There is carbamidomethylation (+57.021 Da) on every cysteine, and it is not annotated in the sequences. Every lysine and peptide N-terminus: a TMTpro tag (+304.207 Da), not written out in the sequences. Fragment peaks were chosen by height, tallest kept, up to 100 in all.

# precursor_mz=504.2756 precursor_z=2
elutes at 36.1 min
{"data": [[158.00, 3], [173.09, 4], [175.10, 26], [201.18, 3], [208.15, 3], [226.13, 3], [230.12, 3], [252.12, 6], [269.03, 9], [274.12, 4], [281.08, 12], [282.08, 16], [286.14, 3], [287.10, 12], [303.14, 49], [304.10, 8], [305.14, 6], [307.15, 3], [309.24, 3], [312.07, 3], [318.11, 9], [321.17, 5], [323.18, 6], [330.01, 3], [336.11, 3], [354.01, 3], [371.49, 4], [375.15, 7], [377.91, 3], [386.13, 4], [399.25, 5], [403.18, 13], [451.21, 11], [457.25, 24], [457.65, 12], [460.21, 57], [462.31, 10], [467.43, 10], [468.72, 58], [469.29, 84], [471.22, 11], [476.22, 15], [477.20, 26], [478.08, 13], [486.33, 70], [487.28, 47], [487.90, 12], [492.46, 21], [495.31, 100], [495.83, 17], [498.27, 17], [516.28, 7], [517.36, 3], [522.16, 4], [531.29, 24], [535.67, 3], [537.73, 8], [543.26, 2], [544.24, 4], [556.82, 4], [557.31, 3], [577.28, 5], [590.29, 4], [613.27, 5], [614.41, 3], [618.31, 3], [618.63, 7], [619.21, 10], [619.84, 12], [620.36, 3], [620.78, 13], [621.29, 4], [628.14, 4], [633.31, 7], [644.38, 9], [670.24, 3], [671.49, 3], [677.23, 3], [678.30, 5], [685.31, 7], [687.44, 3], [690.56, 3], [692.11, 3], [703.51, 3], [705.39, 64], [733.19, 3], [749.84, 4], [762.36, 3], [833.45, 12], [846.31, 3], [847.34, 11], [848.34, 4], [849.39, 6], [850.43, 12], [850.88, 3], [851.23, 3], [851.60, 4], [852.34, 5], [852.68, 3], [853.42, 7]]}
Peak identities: 175.10 y_1 | 303.14 y_3 | 531.29 y_5 | 477.20 b_2 | 590.29 b_3 | 705.39 b_4 | 762.36 b_5 | 833.45 b_6 | 286.14 y_3-NH3 | 687.44 b_4-H2O | 495.31 parent-H2O(2+)
Best hit: GDLDGAR
Probability: 0.95
Molecular formula: C35[13C]7H71N11[15N]2O15
Calculated mass: 1006.5368 Da
Mass error: -0.2 ppm
Share of listed intensity explained: 27%
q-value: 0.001
Species: Streptomyces formicae
Stretches of unproven order: G1-D2

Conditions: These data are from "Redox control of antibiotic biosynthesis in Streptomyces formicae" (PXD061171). The biological material was derived from Streptomyces formicae. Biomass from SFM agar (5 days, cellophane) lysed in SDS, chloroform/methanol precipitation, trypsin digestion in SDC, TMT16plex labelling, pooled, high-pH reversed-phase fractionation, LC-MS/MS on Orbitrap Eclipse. The sample was digested using trypsin. How were the spectra acquired? On Orbitrap Eclipse, using CID. MS2 resolution: low (0.5 m/z tolerance).